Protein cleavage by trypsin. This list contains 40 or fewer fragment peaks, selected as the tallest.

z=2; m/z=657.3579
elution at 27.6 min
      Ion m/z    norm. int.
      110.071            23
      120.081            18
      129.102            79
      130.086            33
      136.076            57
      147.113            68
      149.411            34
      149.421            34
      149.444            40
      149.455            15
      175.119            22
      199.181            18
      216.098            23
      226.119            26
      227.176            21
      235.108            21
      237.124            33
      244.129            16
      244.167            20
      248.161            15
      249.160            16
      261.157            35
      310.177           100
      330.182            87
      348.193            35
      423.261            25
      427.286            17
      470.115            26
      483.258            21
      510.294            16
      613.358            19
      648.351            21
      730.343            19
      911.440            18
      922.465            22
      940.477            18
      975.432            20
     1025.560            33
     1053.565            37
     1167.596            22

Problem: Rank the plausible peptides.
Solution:
#1 ETDDLRPLINK | 0.99

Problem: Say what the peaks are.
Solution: {"147.113": "y1+", "261.157": "y2+", "427.286": "y7++", "730.343": "b6+", "940.477": "b8+", "1053.565": "b9+", "1167.596": "b10+", "129.102": "y1-H2O+", "130.086": "y1-NH3+", "244.129": "y2-NH3+", "922.465": "b8-H2O+", "1025.560": "a9+", "648.351": "parent-H2O++"}

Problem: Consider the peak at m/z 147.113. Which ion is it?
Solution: For m/z 147.113, the assignment is y1+: the last residue (K), charge 1+.

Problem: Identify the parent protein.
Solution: FI03862p (CG4806-RA, B5RJM2), residues 620 to 630 (shared; other genes: 2).